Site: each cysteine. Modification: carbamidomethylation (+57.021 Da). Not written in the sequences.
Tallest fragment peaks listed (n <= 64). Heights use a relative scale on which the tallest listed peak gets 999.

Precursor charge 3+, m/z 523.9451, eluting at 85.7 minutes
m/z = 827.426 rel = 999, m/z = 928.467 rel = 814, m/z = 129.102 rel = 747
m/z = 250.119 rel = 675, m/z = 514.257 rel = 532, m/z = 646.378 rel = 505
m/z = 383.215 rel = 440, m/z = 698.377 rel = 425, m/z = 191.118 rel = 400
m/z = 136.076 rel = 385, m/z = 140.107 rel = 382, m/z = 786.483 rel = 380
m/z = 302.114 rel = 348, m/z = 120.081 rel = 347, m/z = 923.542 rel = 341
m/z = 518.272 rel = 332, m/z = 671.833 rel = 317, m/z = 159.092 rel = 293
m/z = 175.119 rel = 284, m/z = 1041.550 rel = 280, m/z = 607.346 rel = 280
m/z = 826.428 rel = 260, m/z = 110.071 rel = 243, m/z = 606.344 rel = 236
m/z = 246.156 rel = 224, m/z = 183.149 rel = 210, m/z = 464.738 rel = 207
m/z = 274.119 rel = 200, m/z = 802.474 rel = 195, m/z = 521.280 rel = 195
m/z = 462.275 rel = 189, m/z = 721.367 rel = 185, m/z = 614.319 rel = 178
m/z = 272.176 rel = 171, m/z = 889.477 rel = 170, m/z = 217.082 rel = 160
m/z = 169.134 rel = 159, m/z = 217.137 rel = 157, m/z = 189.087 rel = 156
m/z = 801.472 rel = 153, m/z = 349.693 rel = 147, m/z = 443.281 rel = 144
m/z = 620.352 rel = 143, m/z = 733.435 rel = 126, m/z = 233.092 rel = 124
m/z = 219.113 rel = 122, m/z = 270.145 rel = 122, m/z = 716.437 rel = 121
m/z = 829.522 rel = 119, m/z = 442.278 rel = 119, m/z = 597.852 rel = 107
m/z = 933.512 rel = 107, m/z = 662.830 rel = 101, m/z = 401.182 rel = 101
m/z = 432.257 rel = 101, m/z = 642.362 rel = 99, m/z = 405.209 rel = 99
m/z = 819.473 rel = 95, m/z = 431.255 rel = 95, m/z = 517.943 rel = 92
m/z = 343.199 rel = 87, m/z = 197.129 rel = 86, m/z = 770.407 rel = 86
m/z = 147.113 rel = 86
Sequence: KVDWLTEK[Propionyl]MHAR [good, 90%]
Modified residues: propionylation on K8; Chemical formula: C70H112N20O19S; Mass error: +0.1 ppm; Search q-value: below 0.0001
Fragment ions: 175.119 [y1], 246.156 [y2], 383.215 [y3], 514.257 [y4], 698.377 [y5], 349.693 [y5(2+)], 827.426 [y6], 928.467 [y7], 464.738 [y7(2+)], 1041.550 [y8], 521.280 [y8(2+)], 614.319 [y9(2+)], 671.833 [y10(2+)], 721.367 [y11(2+)], 343.199 [b3], 642.362 [b5], 405.209 [y6-H2O(2+)], 517.943 [p-H2O(3+)], 518.272 [p-NH3(3+)], 274.119 [internal DW-CO], 302.114 [internal DW], 401.182 [internal VDW], 110.071 [immonium H], 159.092 [immonium W]

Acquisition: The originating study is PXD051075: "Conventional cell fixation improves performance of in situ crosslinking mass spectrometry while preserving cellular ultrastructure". The study's record names Escherichia coli and Homo sapiens. Sample details: strain: A549; material: cells; treatment: no fixation; dose: 1 mM labeling reagent; time: 30 min labeling; medium: Ham's F-12K with 10% FBS. The proteins had been digested by trypsin. These are HCD spectra acquired on Orbitrap Eclipse.